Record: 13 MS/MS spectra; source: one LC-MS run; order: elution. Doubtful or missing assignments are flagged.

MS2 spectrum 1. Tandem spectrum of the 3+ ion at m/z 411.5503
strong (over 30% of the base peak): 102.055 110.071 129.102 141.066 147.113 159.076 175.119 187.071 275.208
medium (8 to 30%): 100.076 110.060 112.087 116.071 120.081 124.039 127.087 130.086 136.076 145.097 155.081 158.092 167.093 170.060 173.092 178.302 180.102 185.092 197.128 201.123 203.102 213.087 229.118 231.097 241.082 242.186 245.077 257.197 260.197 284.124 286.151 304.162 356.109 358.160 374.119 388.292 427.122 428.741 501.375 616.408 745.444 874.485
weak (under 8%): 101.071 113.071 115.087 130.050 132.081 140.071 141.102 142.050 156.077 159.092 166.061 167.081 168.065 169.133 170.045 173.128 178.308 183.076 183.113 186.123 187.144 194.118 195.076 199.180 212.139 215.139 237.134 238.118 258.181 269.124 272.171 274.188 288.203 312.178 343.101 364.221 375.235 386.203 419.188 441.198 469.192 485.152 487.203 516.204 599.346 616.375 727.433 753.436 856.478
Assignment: GEATEEDLLKK (prob. 0.99)
Elemental formula: C52H89N13O21; Share of listed intensity explained: 36%; Protein: EF-hand domain-containing protein (O3P69_014047, A0AAW0SU72)
Fragment annotation:
147.113	y1
275.208	y2
388.292	y3
501.375	y4
616.408	y5
745.444	y6
874.485	y7
187.071	b2
129.102	y1-H2O
130.086	y1-NH3
257.197	y2-H2O
258.181	y2-NH3
727.433	y6-H2O
364.221	y6-H2O²⁺
856.478	y7-H2O
428.741	y7-H2O²⁺
159.076	a2
356.109	internal EED-H2O
358.160	internal EDL
374.119	internal EED
487.203	internal EEDL
102.055	immonium E

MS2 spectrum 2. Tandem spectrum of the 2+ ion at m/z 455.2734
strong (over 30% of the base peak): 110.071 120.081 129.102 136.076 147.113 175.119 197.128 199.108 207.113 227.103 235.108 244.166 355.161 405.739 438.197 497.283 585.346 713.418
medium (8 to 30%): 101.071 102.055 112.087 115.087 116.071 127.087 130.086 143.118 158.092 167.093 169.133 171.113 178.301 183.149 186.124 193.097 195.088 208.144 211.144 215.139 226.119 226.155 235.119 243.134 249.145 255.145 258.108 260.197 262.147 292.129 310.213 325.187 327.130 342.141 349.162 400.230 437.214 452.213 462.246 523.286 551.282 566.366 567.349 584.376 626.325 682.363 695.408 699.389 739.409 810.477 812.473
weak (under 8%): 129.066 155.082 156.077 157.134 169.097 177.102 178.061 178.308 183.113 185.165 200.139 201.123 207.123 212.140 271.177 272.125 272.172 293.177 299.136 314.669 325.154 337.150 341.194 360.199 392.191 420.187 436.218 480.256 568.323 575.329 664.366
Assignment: VPEQPVIK (prob. 0.95)
Elemental formula: C42H72N10O12; Share of listed intensity explained: 23%
Fragment annotation:
147.113	y1
260.197	y2
584.376	y5
713.418	y6
810.477	y7
405.739	y7²⁺
197.128	b2
551.282	b5
129.102	y1-H2O
130.086	y1-NH3
567.349	y5-NH3
695.408	y6-H2O
436.218	b4-H2O
169.133	a2
523.286	a5
101.071	immonium Q
102.055	immonium E

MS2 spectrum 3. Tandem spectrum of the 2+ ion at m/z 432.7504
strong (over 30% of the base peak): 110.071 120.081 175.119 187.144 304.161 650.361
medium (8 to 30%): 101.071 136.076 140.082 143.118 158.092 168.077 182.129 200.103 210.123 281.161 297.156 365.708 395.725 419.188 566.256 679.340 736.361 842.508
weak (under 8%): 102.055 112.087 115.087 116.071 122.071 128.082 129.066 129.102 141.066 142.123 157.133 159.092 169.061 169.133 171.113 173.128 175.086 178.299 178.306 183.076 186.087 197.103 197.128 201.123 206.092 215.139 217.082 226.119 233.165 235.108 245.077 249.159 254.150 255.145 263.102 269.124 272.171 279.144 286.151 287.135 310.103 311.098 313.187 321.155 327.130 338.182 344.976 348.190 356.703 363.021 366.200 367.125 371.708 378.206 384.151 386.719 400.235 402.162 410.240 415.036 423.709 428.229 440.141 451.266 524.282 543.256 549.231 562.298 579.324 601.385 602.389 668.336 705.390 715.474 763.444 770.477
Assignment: TLAQLYR (prob. 0.95)
Elemental formula: C39H65N11O11; Share of listed intensity explained: 25%; Protein: Uncharacterized protein (O3P69_016653, A0AAW0SYN6)
Fragment annotation:
175.119	y1
338.182	y2
451.266	y3
579.324	y4
650.361	y5
763.444	y6
215.139	b2
158.092	y1-NH3
321.155	y2-NH3
562.298	y4-NH3
197.128	b2-H2O
187.144	a2
313.187	internal LAQ
101.071	immonium Q
112.087	immonium R-NH3
136.076	immonium Y

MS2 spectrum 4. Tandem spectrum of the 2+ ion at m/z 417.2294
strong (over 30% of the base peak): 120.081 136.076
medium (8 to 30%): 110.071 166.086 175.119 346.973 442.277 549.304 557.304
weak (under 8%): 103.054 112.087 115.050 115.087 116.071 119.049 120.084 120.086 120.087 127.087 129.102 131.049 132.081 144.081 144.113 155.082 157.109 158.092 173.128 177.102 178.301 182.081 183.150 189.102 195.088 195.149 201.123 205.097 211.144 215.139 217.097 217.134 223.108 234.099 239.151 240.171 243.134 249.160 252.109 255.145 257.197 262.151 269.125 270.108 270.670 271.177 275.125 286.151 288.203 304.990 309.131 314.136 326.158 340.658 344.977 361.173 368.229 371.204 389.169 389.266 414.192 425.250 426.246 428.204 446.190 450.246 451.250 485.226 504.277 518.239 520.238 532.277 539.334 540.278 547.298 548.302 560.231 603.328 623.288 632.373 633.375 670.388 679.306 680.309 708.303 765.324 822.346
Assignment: YLDGPLR (prob. 0.85); none of these (prob. 0.15)
Elemental formula: C38H60N10O11; Share of listed intensity explained: 27%; Protein: Ragulator complex protein LAMTOR2 homolog (O3P69_001178, A0AAW0UTC8)
Fragment annotation:
175.119	y1
288.203	y2
442.277	y4
557.304	y5
670.388	y6
157.109	y1-H2O
158.092	y1-NH3
271.177	y2-NH3
368.229	y3-NH3
425.250	y4-NH3
540.278	y5-NH3
249.160	a2
270.108	internal DGP
112.087	immonium R-NH3
136.076	immonium Y

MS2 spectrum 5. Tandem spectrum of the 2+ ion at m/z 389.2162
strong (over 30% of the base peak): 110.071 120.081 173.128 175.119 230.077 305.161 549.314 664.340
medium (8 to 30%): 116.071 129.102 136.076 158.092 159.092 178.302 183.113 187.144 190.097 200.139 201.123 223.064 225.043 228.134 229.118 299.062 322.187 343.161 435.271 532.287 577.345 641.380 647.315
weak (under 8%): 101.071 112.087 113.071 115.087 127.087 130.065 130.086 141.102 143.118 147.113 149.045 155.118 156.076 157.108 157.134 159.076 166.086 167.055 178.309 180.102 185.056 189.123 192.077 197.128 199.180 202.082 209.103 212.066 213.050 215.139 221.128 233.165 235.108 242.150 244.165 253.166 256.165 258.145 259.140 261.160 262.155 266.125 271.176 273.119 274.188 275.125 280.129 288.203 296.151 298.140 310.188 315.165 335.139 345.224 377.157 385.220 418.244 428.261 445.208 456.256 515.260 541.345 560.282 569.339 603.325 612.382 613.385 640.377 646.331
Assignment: not identified

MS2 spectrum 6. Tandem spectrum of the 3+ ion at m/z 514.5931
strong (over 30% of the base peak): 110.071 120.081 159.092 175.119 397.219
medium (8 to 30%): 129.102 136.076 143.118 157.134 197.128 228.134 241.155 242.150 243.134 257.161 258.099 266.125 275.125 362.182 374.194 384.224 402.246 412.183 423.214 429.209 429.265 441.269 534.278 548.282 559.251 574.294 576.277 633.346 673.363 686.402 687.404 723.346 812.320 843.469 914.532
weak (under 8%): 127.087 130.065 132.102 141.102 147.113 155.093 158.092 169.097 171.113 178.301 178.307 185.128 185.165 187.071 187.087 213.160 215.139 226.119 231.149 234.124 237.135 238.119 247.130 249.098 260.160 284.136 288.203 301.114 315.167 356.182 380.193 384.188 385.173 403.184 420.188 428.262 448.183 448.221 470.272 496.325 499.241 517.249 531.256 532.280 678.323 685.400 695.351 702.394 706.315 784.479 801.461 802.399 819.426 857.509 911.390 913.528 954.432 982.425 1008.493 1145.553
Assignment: no reliable match

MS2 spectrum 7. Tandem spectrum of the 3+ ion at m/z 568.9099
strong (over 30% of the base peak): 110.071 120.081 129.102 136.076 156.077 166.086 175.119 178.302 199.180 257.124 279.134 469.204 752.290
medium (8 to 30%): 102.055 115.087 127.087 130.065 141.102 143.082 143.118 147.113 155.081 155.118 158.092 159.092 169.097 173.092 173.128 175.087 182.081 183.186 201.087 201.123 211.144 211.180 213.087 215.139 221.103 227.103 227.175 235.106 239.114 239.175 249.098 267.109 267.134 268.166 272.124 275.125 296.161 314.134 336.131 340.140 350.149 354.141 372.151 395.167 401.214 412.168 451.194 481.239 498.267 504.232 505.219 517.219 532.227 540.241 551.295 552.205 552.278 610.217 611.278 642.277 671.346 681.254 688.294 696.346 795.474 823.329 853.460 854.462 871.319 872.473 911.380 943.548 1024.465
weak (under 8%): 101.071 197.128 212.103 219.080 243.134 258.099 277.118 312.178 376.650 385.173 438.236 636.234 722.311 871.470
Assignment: M[+15.9949]AFDEAAAAAEAAPDTH (prob. 0.99)
Elemental formula: C71H105N19O28S; Share of listed intensity explained: 34%; Protein: Cuticle protein 6 (O3P69_007026, A0AAW0V2E6)
Fragment annotation:
156.077	y1
257.124	y2
372.151	y3
469.204	y4
235.106	y4²⁺
540.241	y5
611.278	y6
1024.465	y11
219.080	b2
610.217	b5
681.254	b6
752.290	b7
823.329	b8
239.114	y2-H2O
354.141	y3-H2O
451.194	y4-H2O
722.311	y7-H2O
155.081	b2-CH4SO
688.294	b7-CH4SO
272.124	internal EAA
314.134	internal PDT
385.173	internal APDT
102.055	immonium E
110.071	immonium H
120.081	immonium F

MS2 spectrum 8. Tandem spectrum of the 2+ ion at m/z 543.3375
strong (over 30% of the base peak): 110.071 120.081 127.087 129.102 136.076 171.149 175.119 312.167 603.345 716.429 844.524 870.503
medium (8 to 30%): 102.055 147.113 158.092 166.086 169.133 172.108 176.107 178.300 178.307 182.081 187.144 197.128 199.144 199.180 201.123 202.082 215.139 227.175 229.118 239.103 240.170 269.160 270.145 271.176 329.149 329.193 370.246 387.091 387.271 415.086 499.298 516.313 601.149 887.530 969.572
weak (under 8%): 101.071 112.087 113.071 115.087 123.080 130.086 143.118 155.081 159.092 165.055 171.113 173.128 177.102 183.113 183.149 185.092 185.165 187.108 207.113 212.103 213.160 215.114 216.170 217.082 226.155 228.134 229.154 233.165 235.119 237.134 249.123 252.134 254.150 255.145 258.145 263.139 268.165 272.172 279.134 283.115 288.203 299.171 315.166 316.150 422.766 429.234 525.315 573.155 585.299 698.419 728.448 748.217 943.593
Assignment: no reliable match

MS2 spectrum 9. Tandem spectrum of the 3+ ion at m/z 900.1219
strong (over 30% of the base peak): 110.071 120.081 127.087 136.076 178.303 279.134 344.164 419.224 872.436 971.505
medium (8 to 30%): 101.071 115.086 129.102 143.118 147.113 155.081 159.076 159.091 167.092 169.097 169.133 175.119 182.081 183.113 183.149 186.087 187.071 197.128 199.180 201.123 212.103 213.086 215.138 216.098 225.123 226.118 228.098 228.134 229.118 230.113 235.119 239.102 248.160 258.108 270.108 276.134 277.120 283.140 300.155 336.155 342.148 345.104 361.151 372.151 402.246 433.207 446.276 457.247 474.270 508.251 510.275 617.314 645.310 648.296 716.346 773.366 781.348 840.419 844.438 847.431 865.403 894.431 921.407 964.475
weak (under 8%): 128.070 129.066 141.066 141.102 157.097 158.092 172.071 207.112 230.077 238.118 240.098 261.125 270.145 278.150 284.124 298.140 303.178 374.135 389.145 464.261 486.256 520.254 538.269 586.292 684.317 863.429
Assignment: no confident match

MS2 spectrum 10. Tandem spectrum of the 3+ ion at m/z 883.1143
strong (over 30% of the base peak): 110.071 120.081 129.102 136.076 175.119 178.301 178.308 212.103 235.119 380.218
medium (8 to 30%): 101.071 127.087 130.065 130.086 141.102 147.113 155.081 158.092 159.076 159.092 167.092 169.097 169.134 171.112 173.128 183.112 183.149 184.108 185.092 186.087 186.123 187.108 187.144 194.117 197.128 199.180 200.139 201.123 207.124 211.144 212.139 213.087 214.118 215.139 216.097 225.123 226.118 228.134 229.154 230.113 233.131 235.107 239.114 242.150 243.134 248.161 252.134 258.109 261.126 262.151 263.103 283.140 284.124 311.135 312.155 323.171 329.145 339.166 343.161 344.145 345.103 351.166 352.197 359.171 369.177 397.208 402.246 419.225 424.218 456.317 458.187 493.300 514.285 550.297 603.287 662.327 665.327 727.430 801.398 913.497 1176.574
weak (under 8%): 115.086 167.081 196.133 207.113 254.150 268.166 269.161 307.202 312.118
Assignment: none found

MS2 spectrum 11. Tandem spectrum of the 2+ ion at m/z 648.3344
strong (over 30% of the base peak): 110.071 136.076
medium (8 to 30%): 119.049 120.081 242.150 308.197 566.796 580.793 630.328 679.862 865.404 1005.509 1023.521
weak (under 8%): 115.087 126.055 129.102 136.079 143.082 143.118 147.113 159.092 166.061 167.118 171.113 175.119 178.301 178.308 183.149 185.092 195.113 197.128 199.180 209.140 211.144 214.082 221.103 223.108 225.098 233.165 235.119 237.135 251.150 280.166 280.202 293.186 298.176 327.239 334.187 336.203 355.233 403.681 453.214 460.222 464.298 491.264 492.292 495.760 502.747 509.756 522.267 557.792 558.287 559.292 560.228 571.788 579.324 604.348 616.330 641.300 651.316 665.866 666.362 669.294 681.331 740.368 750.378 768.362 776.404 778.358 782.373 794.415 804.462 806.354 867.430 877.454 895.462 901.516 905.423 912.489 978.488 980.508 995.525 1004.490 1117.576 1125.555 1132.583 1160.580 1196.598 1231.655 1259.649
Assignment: VAFLDVEAFER (prob. 0.90)
Elemental formula: C60H90N14O18; Share of listed intensity explained: 8%; Protein: cAMP-dependent protein kinase type II regulatory subunit (O3P69_009144, A0AAW0T980)
Fragment annotation:
175.119	y1
522.267	y4
750.378	y6
865.404	y7
978.488	y8
1125.555	y9
1196.598	y10
171.113	b2
143.118	a2
120.081	immonium F

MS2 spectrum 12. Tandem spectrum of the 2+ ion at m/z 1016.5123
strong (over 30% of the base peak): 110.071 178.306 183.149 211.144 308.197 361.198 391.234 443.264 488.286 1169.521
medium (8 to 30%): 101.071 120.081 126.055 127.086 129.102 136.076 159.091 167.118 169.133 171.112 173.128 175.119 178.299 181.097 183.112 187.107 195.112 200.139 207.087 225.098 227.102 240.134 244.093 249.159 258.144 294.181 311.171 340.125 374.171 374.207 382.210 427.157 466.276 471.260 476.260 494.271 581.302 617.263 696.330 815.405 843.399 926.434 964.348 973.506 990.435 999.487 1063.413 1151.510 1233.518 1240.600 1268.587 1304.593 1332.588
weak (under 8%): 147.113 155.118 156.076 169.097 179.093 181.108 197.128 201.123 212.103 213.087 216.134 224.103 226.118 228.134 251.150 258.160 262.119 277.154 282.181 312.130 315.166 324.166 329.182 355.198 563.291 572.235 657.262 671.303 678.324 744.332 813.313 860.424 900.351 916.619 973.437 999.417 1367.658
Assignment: unassigned

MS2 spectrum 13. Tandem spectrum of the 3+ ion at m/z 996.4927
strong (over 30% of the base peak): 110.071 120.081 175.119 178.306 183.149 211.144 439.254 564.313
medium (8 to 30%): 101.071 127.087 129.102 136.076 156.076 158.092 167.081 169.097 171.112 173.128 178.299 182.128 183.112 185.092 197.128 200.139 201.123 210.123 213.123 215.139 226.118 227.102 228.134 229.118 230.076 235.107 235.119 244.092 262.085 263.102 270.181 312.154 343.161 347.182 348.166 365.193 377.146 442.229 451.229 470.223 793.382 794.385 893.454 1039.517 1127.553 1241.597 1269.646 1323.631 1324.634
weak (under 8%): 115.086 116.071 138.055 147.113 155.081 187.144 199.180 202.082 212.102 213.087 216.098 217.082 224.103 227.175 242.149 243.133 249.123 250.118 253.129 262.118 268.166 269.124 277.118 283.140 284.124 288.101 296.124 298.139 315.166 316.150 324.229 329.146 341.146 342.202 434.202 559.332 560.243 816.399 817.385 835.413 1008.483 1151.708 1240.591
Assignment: unknown

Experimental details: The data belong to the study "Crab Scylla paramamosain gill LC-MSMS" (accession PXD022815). The sample derives from Scylla paramamosain. The proteins were cleaved with trypsin. The measurements used Orbitrap Fusion Lumos as the mass spectrometer and HCD for fragmentation.